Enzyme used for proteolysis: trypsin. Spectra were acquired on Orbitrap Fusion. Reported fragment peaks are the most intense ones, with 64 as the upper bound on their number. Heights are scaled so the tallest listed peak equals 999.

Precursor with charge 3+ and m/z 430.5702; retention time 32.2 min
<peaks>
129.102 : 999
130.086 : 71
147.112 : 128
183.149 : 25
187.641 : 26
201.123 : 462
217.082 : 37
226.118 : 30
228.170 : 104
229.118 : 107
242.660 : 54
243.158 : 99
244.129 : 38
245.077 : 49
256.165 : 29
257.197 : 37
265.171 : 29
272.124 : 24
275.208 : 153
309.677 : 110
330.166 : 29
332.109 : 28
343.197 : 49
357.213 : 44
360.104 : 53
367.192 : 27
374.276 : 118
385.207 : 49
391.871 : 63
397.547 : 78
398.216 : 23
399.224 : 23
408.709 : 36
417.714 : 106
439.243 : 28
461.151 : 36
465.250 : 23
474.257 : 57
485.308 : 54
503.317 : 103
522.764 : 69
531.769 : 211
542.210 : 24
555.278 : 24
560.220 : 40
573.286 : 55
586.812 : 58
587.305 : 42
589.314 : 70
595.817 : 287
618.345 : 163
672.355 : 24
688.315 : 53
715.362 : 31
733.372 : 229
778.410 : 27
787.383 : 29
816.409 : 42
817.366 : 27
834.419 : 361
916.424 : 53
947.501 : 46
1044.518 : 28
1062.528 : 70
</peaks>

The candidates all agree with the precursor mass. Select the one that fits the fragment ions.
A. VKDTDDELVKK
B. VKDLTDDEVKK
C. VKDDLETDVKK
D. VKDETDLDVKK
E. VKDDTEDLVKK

The peptide is VKDLTDDEVKK (B). b and y ions matched in the spectrum: 12 for A, 21 for B, 12 for C, 14 for D and 13 for E.

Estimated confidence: secure
Fragment annotation:
y1-H2O: 129.10
y1-NH3: 130.09
y1: 147.11
y3 2+: 187.64
int DL-CO: 201.12
int TD: 217.08
b2: 228.17
int DL: 229.12
y4-H2O 2+: 243.16
int KD: 244.13
int DE: 245.08
y2-H2O: 257.20
y2: 275.21
y5 2+: 309.68
int DLT: 330.17
int TDD: 332.11
b3: 343.20
int KDL: 357.21
int DDE: 360.10
y6 2+: 367.19
y3: 374.28
y10 3+: 397.55
y7-H2O 2+: 408.71
y7 2+: 417.71
int TDDE: 461.15
y8-H2O 2+: 465.25
y8 2+: 474.26
y4-H2O: 485.31
y4: 503.32
y9-H2O 2+: 522.76
y9 2+: 531.77
y10-H2O 2+: 586.81
y10-NH3 2+: 587.31
y10 2+: 595.82
y5: 618.35
b6: 672.36
y6-H2O: 715.36
y6: 733.37
b7: 787.38
y7-H2O: 816.41
y7: 834.42
b8: 916.42
y8: 947.50
y9-H2O: 1044.52
y9: 1062.53